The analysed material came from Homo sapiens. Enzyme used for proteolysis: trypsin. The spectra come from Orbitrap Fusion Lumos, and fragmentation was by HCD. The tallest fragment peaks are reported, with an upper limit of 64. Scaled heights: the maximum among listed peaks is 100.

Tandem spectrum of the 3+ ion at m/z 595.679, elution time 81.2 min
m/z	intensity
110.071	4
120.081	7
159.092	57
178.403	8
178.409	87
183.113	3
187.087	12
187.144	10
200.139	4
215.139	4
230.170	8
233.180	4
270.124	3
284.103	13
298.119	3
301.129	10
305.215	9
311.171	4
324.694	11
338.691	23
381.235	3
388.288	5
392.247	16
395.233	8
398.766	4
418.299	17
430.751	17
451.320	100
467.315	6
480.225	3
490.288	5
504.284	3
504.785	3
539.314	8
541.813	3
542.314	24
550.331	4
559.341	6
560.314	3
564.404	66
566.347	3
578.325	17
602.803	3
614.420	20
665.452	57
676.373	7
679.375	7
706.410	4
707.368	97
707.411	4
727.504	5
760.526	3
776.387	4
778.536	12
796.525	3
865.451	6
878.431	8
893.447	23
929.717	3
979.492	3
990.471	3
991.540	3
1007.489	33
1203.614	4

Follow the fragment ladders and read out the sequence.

In neutral form, the 3+ precursor at m/z 595.679 has a mass of 1784.015 Da.

For the y series, read from the C-terminus and start from water plus a proton (19.018):
y1 451.320: +432.302 = K(+304.21)
y2 564.404: +113.084 = L/I
y3 665.452: +101.048 = T
y4 778.536: +113.084 = L/I
From the last y ion to the whole peptide (MH+): 1006.49 = an unresolved gap

The b ladder begins at 1.007 (a proton) and is read from the N-terminus:
b1 392.247: +391.240 = S with the terminal +304.21
b2 578.325: +186.078 = W
b3 707.368: +129.043 = E
b4 893.447: +186.079 = W
b5 1007.489: +114.042 = N

We match the spectrum to [TMTpro]-SWEWNLTIK[TMTpro], calculated mass 1784.012 Da. Caveat: nothing in these steps tells L from I.

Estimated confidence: firm
Identified fragments: 159.092: W immonium, 187.144: LT-CO internal, 215.139: LT internal, 301.129: WN internal, 305.215: cleaved tag, 392.247: b1, 451.320: y1, 550.331: a2, 560.314: b2-H2O, 564.404: y2, 578.325: b2, 665.452: y3, 679.375: a3, 707.368: b3, 760.526: y4-H2O, 778.536: y4, 865.451: a4, 893.447: b4, 979.492: a5, 990.471: b5-NH3, 1007.489: b5, 1203.614: b7-H2O